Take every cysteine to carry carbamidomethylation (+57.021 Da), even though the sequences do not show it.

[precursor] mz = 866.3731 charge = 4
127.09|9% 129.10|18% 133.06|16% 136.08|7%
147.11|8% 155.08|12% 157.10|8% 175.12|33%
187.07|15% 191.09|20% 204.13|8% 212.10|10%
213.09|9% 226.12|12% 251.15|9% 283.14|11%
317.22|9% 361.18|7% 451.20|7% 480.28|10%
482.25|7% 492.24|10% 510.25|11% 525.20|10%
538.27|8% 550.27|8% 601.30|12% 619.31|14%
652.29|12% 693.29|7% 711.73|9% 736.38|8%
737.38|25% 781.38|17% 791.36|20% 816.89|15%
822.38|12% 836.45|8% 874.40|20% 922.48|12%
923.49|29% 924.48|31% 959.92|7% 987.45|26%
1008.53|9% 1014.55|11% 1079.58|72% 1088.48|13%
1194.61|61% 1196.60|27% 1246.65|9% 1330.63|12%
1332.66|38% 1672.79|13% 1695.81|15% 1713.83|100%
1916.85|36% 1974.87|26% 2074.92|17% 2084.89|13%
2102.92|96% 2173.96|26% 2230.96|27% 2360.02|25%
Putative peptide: VWSHHGSPVLADRDDEDGEAGETGDGDGPGAGSVGG - probable
PTMs: none | Monoisotopic mass: 3461.4628 Da | Intensity explained: 32% | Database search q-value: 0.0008 | Source protein: SnoaL-like domain-containing protein (SRIMR7_17280, A0ABY3Z1H6) | Residues: 127-162
Fragment ions:
133.06  y2
601.30  y8
510.25  b4
791.36  b7
1672.79  b15
1916.85  b17
987.45  b18 2+
2102.92  b19
2173.96  b20
2230.96  b21
2360.02  b22
492.24  b4-H2O
2084.89  b19-H2O
482.25  a4
2074.92  a19
212.10  internal GPG
226.12  internal PGA
283.14  internal GPGA

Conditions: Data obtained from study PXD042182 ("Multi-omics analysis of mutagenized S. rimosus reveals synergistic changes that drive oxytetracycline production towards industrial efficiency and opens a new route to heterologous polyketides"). The analysed material came from Streptomyces rimosus subsp. rimosus. Experimental condition: material: cells. Enzyme: trypsin. Which instrument? Q Exactive HF. Fragment m/z values are singly charged equivalents where a charge could be assigned, and as recorded otherwise.